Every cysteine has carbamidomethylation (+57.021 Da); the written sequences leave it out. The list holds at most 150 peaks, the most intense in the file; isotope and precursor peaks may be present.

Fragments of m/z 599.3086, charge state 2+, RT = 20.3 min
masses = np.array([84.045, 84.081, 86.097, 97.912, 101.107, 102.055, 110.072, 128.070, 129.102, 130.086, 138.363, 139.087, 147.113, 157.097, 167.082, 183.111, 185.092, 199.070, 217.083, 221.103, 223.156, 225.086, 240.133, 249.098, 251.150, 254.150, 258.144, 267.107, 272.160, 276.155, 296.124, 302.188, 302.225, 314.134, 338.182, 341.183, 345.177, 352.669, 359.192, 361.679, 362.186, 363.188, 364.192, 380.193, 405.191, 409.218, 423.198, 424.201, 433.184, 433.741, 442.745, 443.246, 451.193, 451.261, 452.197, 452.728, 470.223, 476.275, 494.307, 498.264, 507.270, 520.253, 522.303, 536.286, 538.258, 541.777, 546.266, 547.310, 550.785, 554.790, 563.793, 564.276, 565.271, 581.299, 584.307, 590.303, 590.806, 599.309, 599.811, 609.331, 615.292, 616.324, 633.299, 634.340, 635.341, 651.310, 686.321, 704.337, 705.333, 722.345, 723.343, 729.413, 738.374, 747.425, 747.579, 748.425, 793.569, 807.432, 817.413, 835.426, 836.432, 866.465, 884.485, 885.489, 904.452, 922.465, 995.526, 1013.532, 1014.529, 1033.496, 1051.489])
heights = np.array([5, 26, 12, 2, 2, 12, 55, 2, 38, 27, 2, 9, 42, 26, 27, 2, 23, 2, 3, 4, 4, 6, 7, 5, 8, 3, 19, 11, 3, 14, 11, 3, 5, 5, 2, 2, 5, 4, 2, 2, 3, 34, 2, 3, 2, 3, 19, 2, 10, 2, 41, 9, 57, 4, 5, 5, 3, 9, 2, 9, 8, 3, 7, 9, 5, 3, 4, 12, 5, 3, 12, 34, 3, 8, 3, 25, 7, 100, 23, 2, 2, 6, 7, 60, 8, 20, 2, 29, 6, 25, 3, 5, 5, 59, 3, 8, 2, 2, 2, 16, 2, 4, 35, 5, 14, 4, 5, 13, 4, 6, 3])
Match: (+26)-ASEHLSALSEK - good
Monoisotopic mass: 1196.6037 Da
Mass error: -0.9 ppm
Protein match: Apolipoprotein A-I (APOA1, A0A452S0P0)
Order not fixed by the main ion series: none
Assignments:
y1	147.113
y2	276.155
y3	363.188
y4	476.275
y5	547.310
y6	634.340
y7	747.425
y8	884.485
y8++	442.745
y9	1013.532
y9++	507.270
y10++	550.785
b2	185.092
b3	314.134
b4	451.193
b5	564.276
b6	651.310
b7	722.345
b7++	361.679
b8	835.426
b9	922.465
y1-H2O	129.102
y1-NH3	130.086
y2-H2O	258.144
y3-H2O	345.177
y6-H2O	616.324
y7-H2O	729.413
y8-H2O	866.465
y8-H2O++	433.741
y9-H2O	995.526
y9-H2O++	498.264
y10-H2O++	541.777
b2-H2O	167.082
b3-H2O	296.124
b4-H2O	433.184
b5-H2O	546.266
b6-H2O	633.299
b7-H2O	704.337
b7-H2O++	352.669
b8-H2O	817.413
b8-H2O++	409.218
b9-H2O	904.452
b9-H2O++	452.728
b10-H2O	1033.496
a2	157.097
a4	423.198
a5	536.286
a8	807.432
prec-H2O++	590.303
prec++	599.309
internal-SE-H2O	199.070
internal-SE	217.083
internal-HL-CO	223.156
internal-EH-H2O	249.098
internal-HL	251.150
internal-LSA-H2O	254.150
internal-EH	267.107
internal-LSA	272.160
internal-HLS	338.182
internal-SALS	359.192
internal-EHL-H2O	362.186
internal-EHL	380.193
immonium E-H2O	84.045
immonium K-NH3	84.081
immonium L/I	86.097
immonium K	101.107
immonium E	102.055
immonium H	110.072
y3 isotope	364.192
a4 isotope	424.201
y8++ isotope	443.246
b4 isotope	452.197
prec-H2O++ isotope	590.806
prec++ isotope	599.811
y6 isotope	635.341
b7 isotope	723.343
y7 isotope	748.425
b8 isotope	836.432
y8 isotope	885.489
y9 isotope	1014.529

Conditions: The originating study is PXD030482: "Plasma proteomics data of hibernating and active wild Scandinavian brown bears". The sample material stems from Ursus arctos arctos. Experimental condition: material: blood plasma (EDTA); extract: 50K MWCO filter permeate. The digestion used trypsin. Instrument: Q Exactive HF, HCD.